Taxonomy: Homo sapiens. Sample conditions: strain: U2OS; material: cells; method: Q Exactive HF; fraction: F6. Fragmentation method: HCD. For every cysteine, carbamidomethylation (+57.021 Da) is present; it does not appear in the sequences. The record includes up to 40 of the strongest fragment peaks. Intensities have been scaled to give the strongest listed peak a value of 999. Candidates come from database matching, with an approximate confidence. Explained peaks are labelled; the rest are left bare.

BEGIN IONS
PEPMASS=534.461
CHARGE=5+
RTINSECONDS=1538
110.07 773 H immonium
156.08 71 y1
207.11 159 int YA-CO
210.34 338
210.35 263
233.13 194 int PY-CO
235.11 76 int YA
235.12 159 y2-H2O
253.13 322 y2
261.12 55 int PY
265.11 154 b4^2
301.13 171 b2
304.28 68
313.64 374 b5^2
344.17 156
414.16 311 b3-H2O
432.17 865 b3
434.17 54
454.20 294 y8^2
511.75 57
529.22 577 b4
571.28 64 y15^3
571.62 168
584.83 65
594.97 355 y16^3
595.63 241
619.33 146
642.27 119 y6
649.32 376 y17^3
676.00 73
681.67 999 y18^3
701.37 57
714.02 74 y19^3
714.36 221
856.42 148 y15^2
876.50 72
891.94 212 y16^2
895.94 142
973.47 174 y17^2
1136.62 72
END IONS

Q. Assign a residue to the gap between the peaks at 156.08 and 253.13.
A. The step is 97.05; proline (P) has residue mass 97.05 and matches it.

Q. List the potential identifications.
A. HYMPPPYASLTRPLHHQASACPH (0.99)

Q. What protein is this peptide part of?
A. E3 ubiquitin-protein ligase Arkadia (RNF111, Q6ZNA4), residues 644 to 666.

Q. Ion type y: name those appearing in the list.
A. y1, y2, y6, y8, y15, y16, y17, y18 and y19.

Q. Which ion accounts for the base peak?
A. Ion: y18^3. m/z: 681.67. Corresponds to the last 18 residues (PYASLTRPLHHQASACPH), charge 3+.